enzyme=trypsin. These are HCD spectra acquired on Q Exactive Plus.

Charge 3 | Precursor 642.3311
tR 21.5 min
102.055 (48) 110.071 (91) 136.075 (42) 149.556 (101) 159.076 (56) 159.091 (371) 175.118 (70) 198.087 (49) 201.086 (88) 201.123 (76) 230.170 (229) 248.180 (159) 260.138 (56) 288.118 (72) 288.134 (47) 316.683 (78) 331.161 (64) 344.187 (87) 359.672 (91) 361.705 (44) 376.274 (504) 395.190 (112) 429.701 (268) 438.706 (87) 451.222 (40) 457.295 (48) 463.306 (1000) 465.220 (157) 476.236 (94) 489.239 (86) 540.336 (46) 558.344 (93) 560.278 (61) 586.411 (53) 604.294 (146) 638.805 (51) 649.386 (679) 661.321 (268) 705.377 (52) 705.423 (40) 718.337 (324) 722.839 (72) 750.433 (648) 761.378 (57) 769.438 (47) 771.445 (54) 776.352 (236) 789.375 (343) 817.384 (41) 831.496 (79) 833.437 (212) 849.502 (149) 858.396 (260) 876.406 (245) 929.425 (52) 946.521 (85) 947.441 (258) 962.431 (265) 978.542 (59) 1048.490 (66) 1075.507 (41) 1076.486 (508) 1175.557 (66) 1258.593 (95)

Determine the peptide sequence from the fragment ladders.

The precursor m/z of 642.3311 at charge 3+ translates to a neutral mass of 1923.971 Da.

Starting from water plus a proton (19.018), the y series reads from the C-terminus:
y1 376.274: +357.256 = K(+229.16)
y2 463.306: +87.032 = S
y3 649.386: +186.080 = W
y4 750.433: +101.047 = T
y5 849.502: +99.069 = V
y6 978.542: +129.040 = E
From: last y ion; to: whole peptide (MH+); difference: 946.44 = a gap, left open

Reading the b ions from the N-terminus, with a proton (1.007) as the start:
b2 476.236: +475.229 = a gap that may be D + M, after taking off the terminal +229.16 (this step gives no order)
b? 604.294: +128.058 = a gap that may be Q, or A + G (this step gives no order)
b? 661.321: +57.027 = G
b? 718.337: +57.016 = G
b? 789.375: +71.038 = A
b? 876.406: +87.031 = S
b? 947.441: +71.035 = A
b? 1076.486: +129.045 = E
b? 1175.557: +99.071 = V

Reading, N- to C-terminus: [475.229][128.058]GGASAEVTWSK[TMT6plex] (unresolved stretches are given as masses).

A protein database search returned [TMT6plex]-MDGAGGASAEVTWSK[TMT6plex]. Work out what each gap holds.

- [TMT6plex]-MD: calculated 475.230, observed 475.229
- GA: calculated 128.059, observed 128.058
Its calculated mass is 1923.977 Da, and the precursor gives 1923.971.

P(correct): 0.99
Identified fragments: [(376.274, "y1"), (463.306, "y2"), (649.386, "y3"), (750.433, "y4"), (849.502, "y5"), (978.542, "y6"), (476.236, "b2"), (604.294, "b4"), (661.321, "b5"), (718.337, "b6"), (789.375, "b7"), (876.406, "b8"), (947.441, "b9"), (1076.486, "b10"), (1175.557, "b11"), (316.683, "y3-NH3²⁺"), (831.496, "y5-H2O"), (858.396, "b8-H2O"), (929.425, "b9-H2O"), (1258.593, "b12-H2O"), (761.378, "a7"), (1048.490, "a10"), (159.076, "internal AS"), (201.086, "internal AE"), (201.123, "internal VT"), (260.138, "internal TW-CO"), (288.118, "internal SAE"), (288.134, "internal TW"), (102.055, "immonium E"), (159.091, "immonium W"), (230.170, "tag ion")]